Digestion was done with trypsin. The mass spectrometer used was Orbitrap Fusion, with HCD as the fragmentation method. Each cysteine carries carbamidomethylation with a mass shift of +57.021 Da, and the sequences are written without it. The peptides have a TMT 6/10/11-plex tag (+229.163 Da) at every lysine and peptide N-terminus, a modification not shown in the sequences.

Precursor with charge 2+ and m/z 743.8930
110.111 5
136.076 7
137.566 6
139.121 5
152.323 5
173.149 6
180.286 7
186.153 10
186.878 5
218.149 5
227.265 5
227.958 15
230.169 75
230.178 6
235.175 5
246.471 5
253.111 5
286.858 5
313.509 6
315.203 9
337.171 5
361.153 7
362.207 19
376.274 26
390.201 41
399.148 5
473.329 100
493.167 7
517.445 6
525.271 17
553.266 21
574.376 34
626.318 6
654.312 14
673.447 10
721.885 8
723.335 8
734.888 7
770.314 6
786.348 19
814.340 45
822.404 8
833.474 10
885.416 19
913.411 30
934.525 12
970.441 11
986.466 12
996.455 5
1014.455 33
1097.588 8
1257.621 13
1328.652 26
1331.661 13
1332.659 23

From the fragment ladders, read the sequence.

Converting the precursor at m/z 743.8930 (2+) to neutral mass gives 1485.771 Da.

y series, reading in from the C-terminus, initial value water plus a proton (19.018):
y1 376.274: +357.256 = K(+229.16)
y2 473.329: +97.055 = P
y3 574.376: +101.047 = T
y4 673.447: +99.071 = V
y5 833.474: +160.027 = C(+57.02)
y6 934.525: +101.051 = T
y7 1097.588: +163.063 = Y
Mass difference, last y ion to MH+: 389.19 = C(+57.02) with the terminal +229.16

The b ladder begins at 1.007 (a proton) and is read from the N-terminus:
b1 390.201: +389.194 = C(+57.02) with the terminal +229.16
b2 553.266: +163.065 = Y
b3 654.312: +101.046 = T
b4 814.340: +160.028 = C(+57.02)
b5 913.411: +99.071 = V
b6 1014.455: +101.044 = T
Beyond the last b ion, up to the whole peptide (MH+, less water): 454.31 = a gap that fits K(+229.16) + P (order open)

The peptide comes out as CYTCVTPK, calculated mass 1485.773 Da.

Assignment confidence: firm
Assigned peaks: 136.076 (Imm-Y); 230.169 (tag ion); 361.153 (int. TCV); 362.207 (a1); 376.274 (y1); 390.201 (b1); 473.329 (y2); 525.271 (a2); 553.266 (b2); 574.376 (y3); 626.318 (a3); 654.312 (b3); 673.447 (y4); 734.888 (parent-H2O++); 786.348 (a4); 814.340 (b4); 833.474 (y5); 885.416 (a5); 913.411 (b5); 934.525 (y6); 986.466 (a6); 996.455 (b6-H2O); 1014.455 (b6); 1097.588 (y7)